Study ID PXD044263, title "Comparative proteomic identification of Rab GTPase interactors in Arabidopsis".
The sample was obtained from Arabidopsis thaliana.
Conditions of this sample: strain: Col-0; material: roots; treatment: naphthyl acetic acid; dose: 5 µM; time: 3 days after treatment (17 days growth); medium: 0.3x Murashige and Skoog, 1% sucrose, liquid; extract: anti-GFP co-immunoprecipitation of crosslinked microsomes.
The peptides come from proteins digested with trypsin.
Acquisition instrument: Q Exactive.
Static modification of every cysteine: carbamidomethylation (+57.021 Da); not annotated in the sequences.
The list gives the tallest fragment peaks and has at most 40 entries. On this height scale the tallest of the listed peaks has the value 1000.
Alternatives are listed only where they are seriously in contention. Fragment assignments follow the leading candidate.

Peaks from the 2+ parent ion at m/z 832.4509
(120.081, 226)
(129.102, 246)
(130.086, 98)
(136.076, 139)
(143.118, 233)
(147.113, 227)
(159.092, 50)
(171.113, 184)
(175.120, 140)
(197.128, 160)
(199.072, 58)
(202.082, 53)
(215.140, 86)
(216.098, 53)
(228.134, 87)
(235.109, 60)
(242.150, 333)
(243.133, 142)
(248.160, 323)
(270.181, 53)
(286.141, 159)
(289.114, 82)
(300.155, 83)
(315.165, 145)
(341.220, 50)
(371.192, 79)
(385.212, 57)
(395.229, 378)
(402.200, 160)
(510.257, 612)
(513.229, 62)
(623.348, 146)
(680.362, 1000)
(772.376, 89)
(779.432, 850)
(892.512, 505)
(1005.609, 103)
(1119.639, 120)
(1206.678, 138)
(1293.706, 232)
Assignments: 680.362 is y(6); 779.432 is y(7); 510.257 is y(4); 892.512 is y(8); 395.229 is y(3); 242.150 is b(3); 248.160 is y(2); 129.102 is y(1)-H2O; 143.118 is internal-GL-CO; 1293.706 is y(12); 147.113 is y(1); 120.081 is Imm-F; 171.113 is internal-GL; 402.200 is internal-SSNL; 286.141 is internal-GID; 623.348 is y(5); 315.165 is internal-SNL; 243.133 is internal-LE; 1206.678 is y(11); 1119.639 is y(10); 1005.609 is y(9); 130.086 is y(1)-NH3; 772.376 is b(8); 228.134 is internal-NL; 215.140 is internal-LE-CO; 300.155 is internal-GLE; 289.114 is internal-SSN; 371.192 is b(4); 270.181 is internal-IVG; 202.082 is internal-SN; 341.220 is internal-NLI
Top candidate: AGLESSNLIVGIDFTK (prob. 99%)
PTMs: none; Chemical formula: C74H122N18O25; Calculated mass: 1662.8829 Da; Precursor error: +2.6 ppm; Bonds covered: 13 of 15; Observed mass: 1662.887 Da; Residues the ladder does not order: A1-L3